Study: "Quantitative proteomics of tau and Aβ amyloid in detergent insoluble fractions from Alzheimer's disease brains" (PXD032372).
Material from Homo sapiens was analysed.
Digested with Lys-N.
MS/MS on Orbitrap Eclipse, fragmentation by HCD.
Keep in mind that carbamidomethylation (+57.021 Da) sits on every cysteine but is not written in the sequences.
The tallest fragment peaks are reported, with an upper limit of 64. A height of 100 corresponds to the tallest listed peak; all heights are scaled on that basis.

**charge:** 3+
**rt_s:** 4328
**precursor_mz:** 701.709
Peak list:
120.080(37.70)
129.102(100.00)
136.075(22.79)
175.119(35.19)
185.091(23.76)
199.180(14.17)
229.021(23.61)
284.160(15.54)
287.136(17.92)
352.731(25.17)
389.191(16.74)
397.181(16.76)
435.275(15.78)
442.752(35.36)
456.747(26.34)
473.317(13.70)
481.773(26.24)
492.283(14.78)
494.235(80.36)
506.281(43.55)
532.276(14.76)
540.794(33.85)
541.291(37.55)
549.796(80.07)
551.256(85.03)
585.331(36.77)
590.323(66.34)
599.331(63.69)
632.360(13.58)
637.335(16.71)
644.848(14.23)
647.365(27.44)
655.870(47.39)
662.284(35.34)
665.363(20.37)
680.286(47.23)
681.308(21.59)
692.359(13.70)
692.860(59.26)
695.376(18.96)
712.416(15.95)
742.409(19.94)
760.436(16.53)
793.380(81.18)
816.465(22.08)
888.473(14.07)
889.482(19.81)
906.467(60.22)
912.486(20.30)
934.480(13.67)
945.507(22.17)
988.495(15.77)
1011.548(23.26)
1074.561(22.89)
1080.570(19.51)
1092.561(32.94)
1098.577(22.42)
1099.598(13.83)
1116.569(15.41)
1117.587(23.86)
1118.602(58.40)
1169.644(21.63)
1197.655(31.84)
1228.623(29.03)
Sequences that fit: {"KNSDRTPLVSVLLEGPPHSG": "90%"}
Elemental formula: C91H151N27O30
Explained intensity: 50%
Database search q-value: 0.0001
From protein: Vesicle-fusing ATPase (NSF, P46459)
Location: 529-548
Protein's organism: Homo sapiens
Precursor neutral mass: 2102.105 Da
Order taken from the database: K1-L8, P17-G20
Annotated peaks: 551.256 [y6]; 793.380 [y8]; 494.235 [y5]; 549.796 [b10++]; 590.323 [b11-H2O++]; 599.331 [b11++]; 906.467 [y9]; 655.870 [b12++]; 506.281 [b9++]; 541.291 [b10-H2O++ isotope]; 662.284 [y7-H2O]; 540.794 [b10-H2O++]; 1092.561 [y11]; 1197.655 [b11]; 647.365 [b12-NH3++]; 456.747 [b8++]; 1011.548 [b9]; 1074.561 [y11-H2O]; 1098.577 [b10]; 912.486 [b8]; 1080.570 [b10-H2O]; 397.181 [y4]; 389.191 [internal GPPH]; 712.416 [b13++]